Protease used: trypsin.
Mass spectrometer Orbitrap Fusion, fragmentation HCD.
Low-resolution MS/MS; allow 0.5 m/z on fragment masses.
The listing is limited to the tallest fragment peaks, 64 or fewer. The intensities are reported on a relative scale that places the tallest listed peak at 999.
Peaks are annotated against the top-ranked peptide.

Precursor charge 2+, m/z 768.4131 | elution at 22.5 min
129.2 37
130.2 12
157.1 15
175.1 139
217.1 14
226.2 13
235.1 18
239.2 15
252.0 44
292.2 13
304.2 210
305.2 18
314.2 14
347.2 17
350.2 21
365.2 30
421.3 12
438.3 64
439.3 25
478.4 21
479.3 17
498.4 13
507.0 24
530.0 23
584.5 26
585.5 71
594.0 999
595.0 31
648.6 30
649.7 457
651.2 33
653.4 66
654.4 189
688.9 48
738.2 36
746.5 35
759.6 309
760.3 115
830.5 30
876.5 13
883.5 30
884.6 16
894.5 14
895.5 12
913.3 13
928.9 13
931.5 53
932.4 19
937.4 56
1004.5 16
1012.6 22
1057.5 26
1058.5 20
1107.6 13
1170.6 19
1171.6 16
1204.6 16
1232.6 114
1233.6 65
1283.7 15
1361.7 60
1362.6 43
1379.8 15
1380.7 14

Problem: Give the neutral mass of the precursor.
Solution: That works out to 1534.812 Da: (m/z − 1.00728) × 2.

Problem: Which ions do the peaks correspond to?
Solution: [(175.1, "y1 +R"), (304.2, "y2 +E"), (830.5, "y7"), (931.5, "y8 +T"), (594.0, "y10++ +VR"), (350.2, "b3 +FSD"), (876.5, "b8"), (1004.5, "b9 +K"), (1232.6, "b11 +VE"), (1361.7, "b12 +E"), (759.6, "prec-H2O++"), (760.3, "prec-NH3++"), (932.4, "y8 13C"), (1233.6, "b11 13C"), (1362.6, "b12 13C")]

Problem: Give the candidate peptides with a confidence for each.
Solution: FSDVRTGLKVEER
Reliability: 99%

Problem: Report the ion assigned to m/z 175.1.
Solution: Identity of m/z 175.1: y1 - the last residue (R), charge 1+.

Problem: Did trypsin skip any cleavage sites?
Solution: 2 skipped, after R5 and K9.

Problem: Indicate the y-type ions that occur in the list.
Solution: y1, y2, y7, y8 and y10.

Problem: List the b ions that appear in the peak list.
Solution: b3, b8, b9, b11 and b12.